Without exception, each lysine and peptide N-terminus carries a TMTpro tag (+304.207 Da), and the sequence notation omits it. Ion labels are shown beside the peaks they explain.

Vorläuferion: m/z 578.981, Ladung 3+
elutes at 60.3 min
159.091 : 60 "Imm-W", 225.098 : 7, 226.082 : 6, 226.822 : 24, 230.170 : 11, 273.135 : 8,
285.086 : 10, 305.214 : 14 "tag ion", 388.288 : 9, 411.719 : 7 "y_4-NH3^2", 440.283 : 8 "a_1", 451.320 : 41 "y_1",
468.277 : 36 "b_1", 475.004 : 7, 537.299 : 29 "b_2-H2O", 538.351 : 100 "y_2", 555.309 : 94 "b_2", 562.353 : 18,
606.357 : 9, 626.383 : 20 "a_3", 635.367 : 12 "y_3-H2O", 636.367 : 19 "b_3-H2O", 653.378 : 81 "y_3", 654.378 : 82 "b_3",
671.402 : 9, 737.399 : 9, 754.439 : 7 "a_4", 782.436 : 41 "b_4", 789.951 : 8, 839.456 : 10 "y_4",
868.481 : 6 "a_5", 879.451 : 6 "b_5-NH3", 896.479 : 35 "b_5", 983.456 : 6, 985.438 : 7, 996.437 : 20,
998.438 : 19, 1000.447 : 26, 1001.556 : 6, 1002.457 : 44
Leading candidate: YSVQNWDSK (0.99)
Mods: only the fixed ones
Chemical formula: C66[13C]14H121N15[15N]4O23
Intensity explained: 73%
Backbone bonds with an ion: 8 of 8
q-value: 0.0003
Precursor neutral mass: 1733.921 Da

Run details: Organism(s): Bdellovibrio bacteriovorus HD100. Conditions of this sample: strain: HD100 and K-12 MG1655; material: cell pellet; genotype: wild type; medium: Ca/HEPES buffer. The enzyme used for digestion was trypsin. Measured on Orbitrap Fusion Lumos.